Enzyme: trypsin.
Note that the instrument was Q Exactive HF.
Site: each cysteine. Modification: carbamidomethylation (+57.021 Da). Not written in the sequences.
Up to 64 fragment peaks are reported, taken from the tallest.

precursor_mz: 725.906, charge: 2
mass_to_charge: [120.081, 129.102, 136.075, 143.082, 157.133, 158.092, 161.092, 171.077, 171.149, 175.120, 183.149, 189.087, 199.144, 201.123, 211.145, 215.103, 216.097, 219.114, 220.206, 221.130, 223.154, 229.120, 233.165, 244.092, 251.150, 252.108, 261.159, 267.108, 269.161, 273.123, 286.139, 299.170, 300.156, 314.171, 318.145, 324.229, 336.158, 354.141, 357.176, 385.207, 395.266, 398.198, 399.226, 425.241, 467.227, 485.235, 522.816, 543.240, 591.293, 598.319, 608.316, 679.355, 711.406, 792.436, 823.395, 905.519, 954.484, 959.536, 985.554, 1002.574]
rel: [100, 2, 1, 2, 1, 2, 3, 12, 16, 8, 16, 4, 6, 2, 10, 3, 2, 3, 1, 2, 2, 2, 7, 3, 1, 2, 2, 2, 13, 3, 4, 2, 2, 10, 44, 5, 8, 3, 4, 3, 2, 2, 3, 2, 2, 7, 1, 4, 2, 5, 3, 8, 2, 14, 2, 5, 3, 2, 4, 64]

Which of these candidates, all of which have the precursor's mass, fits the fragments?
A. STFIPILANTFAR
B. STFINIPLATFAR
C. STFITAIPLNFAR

A

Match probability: 99%
Annotated peaks:
| m/z | ion |
|---|---|
| 120.081 | immonium F |
| 158.092 | y1-NH3 |
| 161.092 | a2 |
| 171.077 | b2-H2O |
| 175.120 | y1 |
| 183.149 | int IP-CO |
| 189.087 | b2 |
| 211.145 | int IP |
| 216.097 | int NT |
| 219.114 | int FA |
| 233.165 | int FI-CO |
| 261.159 | int FI |
| 299.170 | int LAN |
| 318.145 | b3-H2O |
| 324.229 | int IPI |
| 336.158 | b3 |
| 395.266 | int PILA |
| 591.293 | y5-NH3 |
| 608.316 | y5 |
| 679.355 | y6 |
| 792.436 | y7 |
| 905.519 | y8 |
| 985.554 | y9-NH3 |
| 1002.574 | y9 |
Probable second peptide in the scan: VVDAINEILSEHI [z=2] - b2 199.144, y2 269.161, b3 314.171, b4 385.207, y4 485.235, y5 598.319, y6 711.406, y8 954.484